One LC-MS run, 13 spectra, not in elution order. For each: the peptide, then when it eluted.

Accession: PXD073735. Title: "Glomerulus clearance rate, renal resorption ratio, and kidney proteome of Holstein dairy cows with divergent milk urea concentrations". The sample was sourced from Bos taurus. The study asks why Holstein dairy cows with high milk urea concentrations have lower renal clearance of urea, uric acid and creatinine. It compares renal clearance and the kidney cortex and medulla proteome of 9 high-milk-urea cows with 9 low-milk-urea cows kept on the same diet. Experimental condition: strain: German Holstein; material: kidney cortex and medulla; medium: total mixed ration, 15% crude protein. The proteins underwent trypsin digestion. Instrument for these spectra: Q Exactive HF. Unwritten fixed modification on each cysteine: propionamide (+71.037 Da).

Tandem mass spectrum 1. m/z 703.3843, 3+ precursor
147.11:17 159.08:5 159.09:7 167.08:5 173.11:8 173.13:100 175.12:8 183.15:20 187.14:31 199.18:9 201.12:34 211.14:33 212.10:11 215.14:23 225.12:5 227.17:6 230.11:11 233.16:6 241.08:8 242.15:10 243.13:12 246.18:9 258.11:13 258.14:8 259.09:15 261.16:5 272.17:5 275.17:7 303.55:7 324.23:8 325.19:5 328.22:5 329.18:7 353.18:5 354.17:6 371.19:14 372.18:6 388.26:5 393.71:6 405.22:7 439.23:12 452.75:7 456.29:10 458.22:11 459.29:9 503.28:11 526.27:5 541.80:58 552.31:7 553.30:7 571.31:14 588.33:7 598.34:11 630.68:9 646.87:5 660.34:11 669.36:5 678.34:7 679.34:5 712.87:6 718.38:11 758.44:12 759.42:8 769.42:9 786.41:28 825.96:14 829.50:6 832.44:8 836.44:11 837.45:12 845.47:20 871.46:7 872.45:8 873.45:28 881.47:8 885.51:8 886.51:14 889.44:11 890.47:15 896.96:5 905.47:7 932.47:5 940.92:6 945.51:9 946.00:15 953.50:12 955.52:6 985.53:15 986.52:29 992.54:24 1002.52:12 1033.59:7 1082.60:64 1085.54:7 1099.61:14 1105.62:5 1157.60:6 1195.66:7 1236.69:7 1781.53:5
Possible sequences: {"SLQELLSTHLLSPWGAEVK": 0.99}
Explained peaks:
m/z 173.13: a2
m/z 541.80: y10-NH3^2
m/z 201.12: b2
m/z 986.52: y9
m/z 873.45: y8
m/z 786.41: y7
m/z 147.11: y1
m/z 890.47: y16^2
m/z 946.00: y17-NH3^2
m/z 825.96: y15^2
m/z 371.19: int. LQE
m/z 1099.61: y10
m/z 571.31: b5
m/z 258.11: int. QE
m/z 243.13: int. EL
m/z 439.23: int. LSTH
m/z 230.11: int. QE-CO
m/z 458.22: b4
m/z 503.28: y5
m/z 242.15: int. LQ
m/z 246.18: y2
m/z 769.42: y14^2
m/z 945.51: y17-H2O^2
m/z 199.18: int. LL-CO
m/z 329.18: b3
m/z 159.09: imm(W)
m/z 553.30: b5-H2O
m/z 393.71: y7^2
m/z 227.17: int. LL
m/z 712.87: y13^2
m/z 669.36: y12^2
m/z 225.12: int. EL-H2O
m/z 353.18: int. LQE-H2O
Probable co-eluting peptide: TIVNYSPNLIFSGIEAIQK (3+, m/z 703.05): b2 215.14, y2 275.17, y4 459.29, y5 588.33, b6 678.34, y7 758.44, y8 845.47, b8 889.44, y9 992.54, b9 1002.52, y10 1105.62
RT: 80.5 min

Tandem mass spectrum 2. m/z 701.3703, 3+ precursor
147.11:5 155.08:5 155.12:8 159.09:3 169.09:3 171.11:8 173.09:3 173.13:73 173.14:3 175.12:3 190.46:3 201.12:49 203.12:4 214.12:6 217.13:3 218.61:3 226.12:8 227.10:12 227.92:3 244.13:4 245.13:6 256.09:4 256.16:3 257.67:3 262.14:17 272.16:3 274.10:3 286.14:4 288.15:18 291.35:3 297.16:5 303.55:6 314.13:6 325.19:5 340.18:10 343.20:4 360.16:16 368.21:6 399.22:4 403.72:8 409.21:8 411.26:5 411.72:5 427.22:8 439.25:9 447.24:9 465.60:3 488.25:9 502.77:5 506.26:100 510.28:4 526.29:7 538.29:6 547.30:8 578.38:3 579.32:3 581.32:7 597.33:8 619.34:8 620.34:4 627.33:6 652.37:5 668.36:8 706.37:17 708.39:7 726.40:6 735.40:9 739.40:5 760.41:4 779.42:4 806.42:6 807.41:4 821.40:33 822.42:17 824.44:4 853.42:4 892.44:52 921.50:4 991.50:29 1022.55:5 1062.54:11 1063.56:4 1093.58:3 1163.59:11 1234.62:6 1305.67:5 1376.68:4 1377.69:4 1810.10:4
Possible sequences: {"SLSPELVAAATAVADSLPFDK": 0.99}
Explained peaks:
m/z 506.26: y4
m/z 173.13: a2
m/z 892.44: y8
m/z 201.12: b2
m/z 821.40: y7
m/z 991.50: y9
m/z 288.15: b3
m/z 262.14: y2
m/z 706.37: y6
m/z 360.16: int. PFD
m/z 227.10: int. PE
m/z 1062.54: y10
m/z 1163.59: y11
m/z 340.18: int. PEL
m/z 488.25: y4-H2O
m/z 439.25: int. PELV
m/z 619.34: y5
m/z 409.21: y3
m/z 171.11: int. VA
m/z 427.22: int. LSPE
m/z 708.39: b7-H2O
m/z 214.12: int. AAA
m/z 1234.62: y12
m/z 726.40: b7
m/z 314.13: int. SPE
m/z 627.33: b6
m/z 245.13: int. PF
m/z 147.11: y1
m/z 1022.55: b11-H2O
m/z 155.08: int. AT-H2O
m/z 1305.67: y13
m/z 1377.69: y14 M+1
m/z 343.20: int. ATAV
m/z 779.42: b8-H2O
m/z 256.09: int. ADS-H2O
m/z 921.50: b10-H2O
m/z 1376.68: y14
m/z 286.14: int. VAD
m/z 244.13: y2-H2O
m/z 1093.58: b12-H2O
m/z 173.09: int. AT
m/z 217.13: int. PF-CO
m/z 272.16: int. TAV
m/z 274.10: int. ADS
RT: 83.6 min

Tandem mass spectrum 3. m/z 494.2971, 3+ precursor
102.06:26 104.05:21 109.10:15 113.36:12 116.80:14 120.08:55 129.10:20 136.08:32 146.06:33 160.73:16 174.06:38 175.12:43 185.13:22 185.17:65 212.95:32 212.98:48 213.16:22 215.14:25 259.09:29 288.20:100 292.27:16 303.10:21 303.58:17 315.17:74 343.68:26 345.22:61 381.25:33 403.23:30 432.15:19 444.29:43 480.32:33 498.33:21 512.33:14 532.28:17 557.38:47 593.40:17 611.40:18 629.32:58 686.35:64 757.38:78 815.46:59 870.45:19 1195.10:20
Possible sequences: {"VIAITLLAGPEDLR": 0.99}
Explained peaks:
m/z 288.20: y2
m/z 757.38: y7
m/z 315.17: y5^2
m/z 185.17: a2
m/z 686.35: y6
m/z 629.32: y5
m/z 175.12: y1
m/z 480.32: b5-H2O
m/z 403.23: y3
m/z 343.68: y6^2
m/z 102.06: imm(E)
m/z 215.14: int. IT
m/z 185.13: int. IA
m/z 213.16: b2
m/z 498.33: b5
m/z 593.40: b6-H2O
m/z 532.28: y4
RT: 78.5 min

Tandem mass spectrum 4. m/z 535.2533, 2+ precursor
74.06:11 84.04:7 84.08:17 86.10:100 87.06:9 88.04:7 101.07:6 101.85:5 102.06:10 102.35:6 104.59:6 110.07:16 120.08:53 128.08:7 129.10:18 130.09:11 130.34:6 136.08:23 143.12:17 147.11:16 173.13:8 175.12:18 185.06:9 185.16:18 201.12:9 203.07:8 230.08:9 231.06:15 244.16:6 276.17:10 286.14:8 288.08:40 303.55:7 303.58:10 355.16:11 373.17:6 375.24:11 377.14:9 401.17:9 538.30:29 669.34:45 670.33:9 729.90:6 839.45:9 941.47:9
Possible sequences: {"DDGLMYVTR": 0.99}
Explained peaks:
m/z 86.10: imm(L/I)
m/z 669.34: y5
m/z 288.08: b3
m/z 538.30: y4
m/z 136.08: imm(Y)
m/z 175.12: y1
m/z 231.06: b2
m/z 74.06: imm(T)
m/z 375.24: y3
m/z 276.17: y2
m/z 401.17: b4
m/z 839.45: y7
m/z 201.12: int. VT
m/z 203.07: a2
m/z 286.14: int. DGL
m/z 173.13: int. VT-CO
m/z 88.04: a1
m/z 373.17: a4
RT: 49.1 min

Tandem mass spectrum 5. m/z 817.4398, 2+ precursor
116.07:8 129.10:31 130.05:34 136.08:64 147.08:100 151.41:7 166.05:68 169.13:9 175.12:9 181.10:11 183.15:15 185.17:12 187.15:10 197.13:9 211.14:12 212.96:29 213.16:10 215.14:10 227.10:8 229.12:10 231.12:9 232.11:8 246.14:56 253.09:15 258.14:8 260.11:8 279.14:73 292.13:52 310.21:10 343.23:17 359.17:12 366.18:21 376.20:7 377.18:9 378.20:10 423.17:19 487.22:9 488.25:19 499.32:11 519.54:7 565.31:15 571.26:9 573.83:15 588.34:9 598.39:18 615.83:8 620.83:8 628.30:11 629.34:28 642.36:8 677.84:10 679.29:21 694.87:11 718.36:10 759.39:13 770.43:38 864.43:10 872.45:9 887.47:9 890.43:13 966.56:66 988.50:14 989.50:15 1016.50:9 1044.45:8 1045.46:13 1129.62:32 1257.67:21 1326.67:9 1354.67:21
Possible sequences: {"IGSLKVGDPVYQMVQ": 0.90}
Explained peaks:
m/z 147.08: y1
m/z 966.56: b10
m/z 136.08: imm(Y)
m/z 246.14: y2
m/z 292.13: int. YQ
m/z 770.43: b8
m/z 130.05: y1-NH3
m/z 1129.62: b11
m/z 629.34: b12^2
m/z 1257.67: b12
m/z 488.25: int. PVYQ
m/z 423.17: int. YQM
m/z 598.39: b6
m/z 565.31: b11^2
m/z 359.17: y3-H2O
m/z 499.32: b5
m/z 694.87: b13^2
m/z 229.12: y2-NH3
m/z 864.43: y7
m/z 197.13: int. PV
m/z 231.12: int. MV
m/z 377.18: y3
m/z 169.13: int. PV-CO
m/z 620.83: b12-NH3^2
m/z 258.14: b3
m/z 232.11: int. QM-CO
m/z 260.11: int. QM
RT: 61.8 min

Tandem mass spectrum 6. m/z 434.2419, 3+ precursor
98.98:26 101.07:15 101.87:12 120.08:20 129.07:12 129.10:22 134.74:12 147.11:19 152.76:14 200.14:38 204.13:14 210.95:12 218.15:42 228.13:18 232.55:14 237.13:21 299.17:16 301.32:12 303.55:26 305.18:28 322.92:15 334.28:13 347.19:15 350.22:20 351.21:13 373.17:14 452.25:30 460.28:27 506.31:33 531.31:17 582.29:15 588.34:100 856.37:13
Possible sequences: {"NLATEALGALEAK": 0.99}
Explained peaks:
m/z 588.34: y6
m/z 218.15: y2
m/z 200.14: a2
m/z 460.28: y4
m/z 129.10: y1-H2O
m/z 147.11: y1
m/z 228.13: b2
m/z 531.31: y5
m/z 299.17: b3
m/z 101.07: int. GA-CO
m/z 582.29: b6-H2O
m/z 347.19: y3
m/z 373.17: int. ATEA
m/z 351.21: y7^2
m/z 129.07: int. GA
RT: 70.7 min

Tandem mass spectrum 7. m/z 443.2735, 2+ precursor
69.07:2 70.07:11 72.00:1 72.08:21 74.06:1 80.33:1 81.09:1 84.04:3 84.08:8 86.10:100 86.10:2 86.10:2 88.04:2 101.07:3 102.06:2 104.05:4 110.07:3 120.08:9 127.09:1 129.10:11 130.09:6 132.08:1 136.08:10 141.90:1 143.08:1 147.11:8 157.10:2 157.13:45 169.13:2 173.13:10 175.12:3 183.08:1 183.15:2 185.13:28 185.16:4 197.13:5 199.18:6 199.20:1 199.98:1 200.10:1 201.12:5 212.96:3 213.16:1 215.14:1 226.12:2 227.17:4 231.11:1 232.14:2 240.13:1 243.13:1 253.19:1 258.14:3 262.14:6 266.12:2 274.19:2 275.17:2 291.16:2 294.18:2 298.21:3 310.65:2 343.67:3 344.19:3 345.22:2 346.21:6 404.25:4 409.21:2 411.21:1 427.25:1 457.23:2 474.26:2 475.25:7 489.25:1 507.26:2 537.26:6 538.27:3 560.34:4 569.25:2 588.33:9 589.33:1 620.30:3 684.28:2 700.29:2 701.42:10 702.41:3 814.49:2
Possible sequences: {"ALLLEAQK": 0.99}
Explained peaks:
m/z 86.10: imm(L/I)
m/z 157.13: a2
m/z 185.13: b2
m/z 129.10: y1-H2O
m/z 701.42: y6
m/z 588.33: y5
m/z 147.11: y1
m/z 84.08: imm(K-NH3)
m/z 475.25: y4
m/z 346.21: y3
m/z 199.18: int. LL-CO
m/z 130.09: y1-NH3
m/z 227.17: int. LL
m/z 84.04: imm(E-H2O)
m/z 258.14: y2-NH3
m/z 298.21: b3
m/z 101.07: imm(Q)
m/z 275.17: y2
m/z 102.06: imm(E)
m/z 814.49: y7
m/z 427.25: int. LLEA
m/z 215.14: int. LE-CO
m/z 243.13: int. LE
m/z 200.10: int. AQ
Probable co-eluting peptide: QHQLYVGVLGSK (3+, m/z 443.58): b2 266.12, y3 291.16, y4 404.25, b4 507.26, y6 560.34
RT: 37.9 min

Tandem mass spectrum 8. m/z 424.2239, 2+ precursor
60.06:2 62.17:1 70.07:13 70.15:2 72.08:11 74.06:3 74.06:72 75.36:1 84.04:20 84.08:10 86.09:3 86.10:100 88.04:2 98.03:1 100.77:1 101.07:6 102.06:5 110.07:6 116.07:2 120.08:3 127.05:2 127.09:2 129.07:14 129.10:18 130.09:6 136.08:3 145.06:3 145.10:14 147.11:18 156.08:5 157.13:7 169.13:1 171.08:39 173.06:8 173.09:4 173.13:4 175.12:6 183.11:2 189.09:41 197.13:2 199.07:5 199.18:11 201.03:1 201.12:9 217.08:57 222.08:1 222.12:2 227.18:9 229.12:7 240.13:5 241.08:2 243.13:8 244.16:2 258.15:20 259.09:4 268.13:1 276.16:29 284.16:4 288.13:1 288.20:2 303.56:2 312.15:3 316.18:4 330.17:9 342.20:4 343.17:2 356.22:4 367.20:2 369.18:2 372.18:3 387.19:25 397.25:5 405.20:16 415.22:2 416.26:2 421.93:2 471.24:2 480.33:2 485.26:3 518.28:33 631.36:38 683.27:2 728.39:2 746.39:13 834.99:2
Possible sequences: {"TDLLEEK": 0.95}
Explained peaks:
m/z 86.10: imm(L/I)
m/z 74.06: a1
m/z 217.08: b2
m/z 189.09: a2
m/z 631.36: y5
m/z 518.28: y4
m/z 276.16: y2
m/z 387.19: y3-H2O
m/z 84.04: imm(E-H2O)
m/z 258.15: y2-H2O
m/z 129.10: y1-H2O
m/z 147.11: y1
m/z 405.20: y3
m/z 746.39: y6
m/z 199.18: int. LL-CO
m/z 84.08: imm(K-NH3)
m/z 330.17: b3
m/z 227.18: int. LL
m/z 201.12: int. DL-CO
m/z 243.13: int. LE
m/z 229.12: int. DL
m/z 130.09: y1-NH3
m/z 102.06: imm(E)
m/z 199.07: b2-H2O
m/z 259.09: int. EE
m/z 356.22: int. LLE
m/z 316.18: y5^2
m/z 342.20: int. DLL
m/z 372.18: int. LEE
m/z 312.15: b3-H2O
m/z 485.26: int. LLEE
m/z 415.22: precursor-H2O^2
m/z 88.04: imm(D)
m/z 471.24: int. DLLE
RT: 31.0 min

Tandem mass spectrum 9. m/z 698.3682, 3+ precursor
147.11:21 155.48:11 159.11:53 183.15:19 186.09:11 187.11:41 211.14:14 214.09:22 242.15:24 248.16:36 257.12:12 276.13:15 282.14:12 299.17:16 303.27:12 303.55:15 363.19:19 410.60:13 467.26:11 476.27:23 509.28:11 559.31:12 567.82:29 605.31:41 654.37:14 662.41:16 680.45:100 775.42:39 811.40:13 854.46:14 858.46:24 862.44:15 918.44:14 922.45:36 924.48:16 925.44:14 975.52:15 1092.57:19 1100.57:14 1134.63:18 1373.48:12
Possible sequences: {"SVIQGLFQQGLM[+15.9949]GIEIDTK": 0.99}
Explained peaks:
m/z 159.11: a2
m/z 605.31: y5
m/z 187.11: b2
m/z 775.42: y7
m/z 248.16: y2
m/z 922.45: y8
m/z 858.46: y8-CH4SO
m/z 476.27: y4
m/z 147.11: y1
m/z 1092.57: y10
m/z 363.19: y3
m/z 299.17: int. IQG
m/z 467.26: b5-H2O
RT: 80.7 min

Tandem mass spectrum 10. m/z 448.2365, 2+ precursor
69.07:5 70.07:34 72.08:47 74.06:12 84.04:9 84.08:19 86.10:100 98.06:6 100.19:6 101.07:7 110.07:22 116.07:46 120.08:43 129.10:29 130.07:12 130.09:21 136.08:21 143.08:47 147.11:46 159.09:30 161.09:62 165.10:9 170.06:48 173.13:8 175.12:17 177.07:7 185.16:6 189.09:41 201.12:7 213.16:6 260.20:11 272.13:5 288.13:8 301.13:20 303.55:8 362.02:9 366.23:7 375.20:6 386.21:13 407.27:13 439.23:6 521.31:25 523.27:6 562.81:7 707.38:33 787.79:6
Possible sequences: {"STWNFLK": 0.99}
Explained peaks:
m/z 86.10: imm(L/I)
m/z 161.09: a2
m/z 147.11: y1
m/z 120.08: imm(F)
m/z 189.09: b2
m/z 707.38: y5
m/z 159.09: imm(W)
m/z 129.10: y1-H2O
m/z 521.31: y4
m/z 130.09: y1-NH3
m/z 301.13: int. WN
m/z 84.08: imm(K-NH3)
m/z 407.27: y3
m/z 74.06: imm(T)
m/z 260.20: y2
m/z 288.13: int. TW
m/z 439.23: precursor-H2O^2
m/z 375.20: int. NFL
RT: 51.9 min

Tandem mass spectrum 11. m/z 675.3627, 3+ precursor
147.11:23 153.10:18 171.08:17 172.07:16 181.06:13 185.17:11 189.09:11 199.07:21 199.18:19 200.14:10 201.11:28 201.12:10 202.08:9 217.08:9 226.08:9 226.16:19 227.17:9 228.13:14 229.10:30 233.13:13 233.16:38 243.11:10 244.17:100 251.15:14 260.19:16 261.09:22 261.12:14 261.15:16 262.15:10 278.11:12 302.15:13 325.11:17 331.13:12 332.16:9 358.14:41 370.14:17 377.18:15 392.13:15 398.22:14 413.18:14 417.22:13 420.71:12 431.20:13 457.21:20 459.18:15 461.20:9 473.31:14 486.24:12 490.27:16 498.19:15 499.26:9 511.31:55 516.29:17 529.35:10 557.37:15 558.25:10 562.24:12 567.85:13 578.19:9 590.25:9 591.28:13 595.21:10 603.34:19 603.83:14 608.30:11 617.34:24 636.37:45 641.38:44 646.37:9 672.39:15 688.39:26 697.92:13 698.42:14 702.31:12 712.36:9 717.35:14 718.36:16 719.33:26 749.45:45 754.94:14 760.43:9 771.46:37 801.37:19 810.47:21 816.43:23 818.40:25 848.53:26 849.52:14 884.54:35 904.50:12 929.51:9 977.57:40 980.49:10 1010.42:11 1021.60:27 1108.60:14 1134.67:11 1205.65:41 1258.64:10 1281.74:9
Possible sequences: {"ESGNQNIFLHIVDLSLPK": 0.99}
Explained peaks:
m/z 244.17: y2
m/z 511.31: y9^2
m/z 641.38: y11^2
m/z 771.46: y7
m/z 884.54: y8
m/z 1021.60: y9
m/z 147.11: y1
m/z 199.07: b2-H2O
m/z 810.47: y14-NH3^2
m/z 603.34: y16^3
m/z 226.16: y2-H2O
m/z 370.14: b4-H2O
m/z 557.37: y5
m/z 672.39: y6
m/z 498.19: b5-H2O
m/z 754.94: y13^2
m/z 398.22: int. FLH
m/z 698.42: y12^2 M+1
m/z 697.92: y12^2
m/z 567.85: y10^2
m/z 904.50: y16^2
m/z 189.09: a2
m/z 1281.74: y11
m/z 217.08: b2
RT: 81.0 min

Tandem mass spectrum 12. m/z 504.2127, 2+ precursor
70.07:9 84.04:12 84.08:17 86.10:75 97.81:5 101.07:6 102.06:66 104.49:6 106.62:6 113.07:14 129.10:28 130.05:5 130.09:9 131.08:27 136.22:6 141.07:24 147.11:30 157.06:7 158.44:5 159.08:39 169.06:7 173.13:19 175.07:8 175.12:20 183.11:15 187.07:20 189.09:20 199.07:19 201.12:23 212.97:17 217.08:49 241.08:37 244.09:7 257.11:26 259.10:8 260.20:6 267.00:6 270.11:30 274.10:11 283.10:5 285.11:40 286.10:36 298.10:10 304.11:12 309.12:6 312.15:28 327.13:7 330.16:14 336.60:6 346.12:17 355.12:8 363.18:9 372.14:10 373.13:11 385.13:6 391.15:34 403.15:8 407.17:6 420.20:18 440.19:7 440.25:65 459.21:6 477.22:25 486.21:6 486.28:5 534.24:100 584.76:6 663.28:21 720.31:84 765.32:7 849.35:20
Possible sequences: {"ASEGEGGGGMR": 0.99}
Explained peaks:
m/z 534.24: y6
m/z 720.31: y8
m/z 102.06: imm(E)
m/z 159.08: b2
m/z 270.11: b3-H2O
m/z 131.08: a2
m/z 477.22: y5
m/z 141.07: b2-H2O
m/z 663.28: y7
m/z 175.12: y1
m/z 849.35: y9
m/z 420.20: y4
m/z 84.04: imm(E-H2O)
m/z 274.10: int. SEG
m/z 373.13: int. EGEG
m/z 363.18: y3
m/z 403.15: int. SEGE
m/z 327.13: b4-H2O
m/z 244.09: int. GEG
RT: 8.9 min

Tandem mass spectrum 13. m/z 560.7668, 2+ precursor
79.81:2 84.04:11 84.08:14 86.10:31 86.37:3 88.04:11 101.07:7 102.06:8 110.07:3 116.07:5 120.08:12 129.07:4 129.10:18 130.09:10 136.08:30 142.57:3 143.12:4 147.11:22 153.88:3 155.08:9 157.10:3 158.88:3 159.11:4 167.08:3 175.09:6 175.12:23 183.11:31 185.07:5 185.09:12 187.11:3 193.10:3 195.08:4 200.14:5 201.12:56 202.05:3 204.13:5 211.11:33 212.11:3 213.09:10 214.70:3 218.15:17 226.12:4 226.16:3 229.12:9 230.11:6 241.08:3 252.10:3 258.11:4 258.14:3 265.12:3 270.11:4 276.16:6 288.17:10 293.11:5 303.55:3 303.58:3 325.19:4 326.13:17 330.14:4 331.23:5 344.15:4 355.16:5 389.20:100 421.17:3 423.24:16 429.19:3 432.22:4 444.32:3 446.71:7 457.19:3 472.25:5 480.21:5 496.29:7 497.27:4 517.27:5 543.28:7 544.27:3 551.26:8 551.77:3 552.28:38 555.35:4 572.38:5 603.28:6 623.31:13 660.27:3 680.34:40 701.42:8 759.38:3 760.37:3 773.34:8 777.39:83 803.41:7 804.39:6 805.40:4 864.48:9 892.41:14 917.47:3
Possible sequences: {"EVDPGAEFTR": 0.99}
Explained peaks:
m/z 389.20: y7^2
m/z 777.39: y7
m/z 201.12: a2
m/z 680.34: y6
m/z 552.28: y4
m/z 211.11: b2-H2O
m/z 175.12: y1
m/z 326.13: b3-H2O
m/z 423.24: y3
m/z 892.41: y8
m/z 623.31: y5
m/z 120.08: imm(F)
m/z 185.09: int. DP-CO
m/z 88.04: imm(D)
m/z 84.04: imm(E-H2O)
m/z 213.09: int. DP
m/z 229.12: b2
m/z 155.08: int. PG
m/z 102.06: a1
m/z 101.07: int. GA-CO
m/z 446.71: y8^2
m/z 276.16: y2
m/z 355.16: int. PGAE
m/z 480.21: b5-H2O
m/z 270.11: int. DPG
m/z 344.15: b3
m/z 129.07: int. GA
m/z 226.12: int. PGA
m/z 759.38: y7-H2O
m/z 760.37: y7-NH3
Probable co-eluting peptide: QEYEQLIAK (2+, m/z 561.30): y1 147.11, y2 218.15, b2 258.11, y3 331.23, b3 421.17, y4 444.32, y5 572.38, y6 701.42, y7 864.48
RT: 38.1 min